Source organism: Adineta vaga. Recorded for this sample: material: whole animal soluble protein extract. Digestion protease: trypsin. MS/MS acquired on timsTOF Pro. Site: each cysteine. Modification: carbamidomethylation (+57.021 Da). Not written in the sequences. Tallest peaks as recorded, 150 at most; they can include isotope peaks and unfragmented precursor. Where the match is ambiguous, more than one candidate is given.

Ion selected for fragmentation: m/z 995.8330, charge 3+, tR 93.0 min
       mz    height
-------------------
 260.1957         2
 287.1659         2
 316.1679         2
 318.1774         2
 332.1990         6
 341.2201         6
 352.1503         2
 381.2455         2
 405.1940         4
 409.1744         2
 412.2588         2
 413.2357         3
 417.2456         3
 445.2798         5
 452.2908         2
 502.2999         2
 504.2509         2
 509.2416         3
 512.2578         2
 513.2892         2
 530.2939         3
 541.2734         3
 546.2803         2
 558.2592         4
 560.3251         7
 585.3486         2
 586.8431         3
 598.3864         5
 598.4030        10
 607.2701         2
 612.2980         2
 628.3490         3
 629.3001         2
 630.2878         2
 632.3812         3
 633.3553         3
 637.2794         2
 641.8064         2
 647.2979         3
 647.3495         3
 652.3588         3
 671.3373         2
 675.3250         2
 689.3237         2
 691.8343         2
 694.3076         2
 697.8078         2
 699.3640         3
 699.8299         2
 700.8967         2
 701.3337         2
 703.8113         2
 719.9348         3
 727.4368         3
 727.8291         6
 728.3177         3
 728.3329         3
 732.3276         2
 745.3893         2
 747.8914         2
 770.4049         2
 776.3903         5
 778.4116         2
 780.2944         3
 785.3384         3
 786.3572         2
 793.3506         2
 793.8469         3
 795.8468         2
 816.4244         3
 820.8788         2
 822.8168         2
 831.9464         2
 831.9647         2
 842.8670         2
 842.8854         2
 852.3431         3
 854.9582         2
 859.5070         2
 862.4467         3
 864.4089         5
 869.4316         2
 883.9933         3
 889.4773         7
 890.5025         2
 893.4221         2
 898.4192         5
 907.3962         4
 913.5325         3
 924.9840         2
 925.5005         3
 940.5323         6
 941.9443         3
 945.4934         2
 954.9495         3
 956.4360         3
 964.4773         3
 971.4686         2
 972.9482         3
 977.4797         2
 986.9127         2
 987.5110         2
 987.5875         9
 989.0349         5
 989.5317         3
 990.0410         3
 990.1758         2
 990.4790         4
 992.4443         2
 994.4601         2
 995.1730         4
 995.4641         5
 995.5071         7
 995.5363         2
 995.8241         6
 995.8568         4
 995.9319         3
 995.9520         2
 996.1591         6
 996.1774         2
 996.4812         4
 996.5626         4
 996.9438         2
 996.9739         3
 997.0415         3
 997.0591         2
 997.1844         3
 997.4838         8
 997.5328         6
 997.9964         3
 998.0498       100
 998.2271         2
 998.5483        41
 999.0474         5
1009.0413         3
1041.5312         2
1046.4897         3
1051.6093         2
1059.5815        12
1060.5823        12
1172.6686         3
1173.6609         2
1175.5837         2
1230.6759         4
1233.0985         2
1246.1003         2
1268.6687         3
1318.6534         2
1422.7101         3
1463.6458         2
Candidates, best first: no peptide assigned
Neutral mass: 2984.477 Da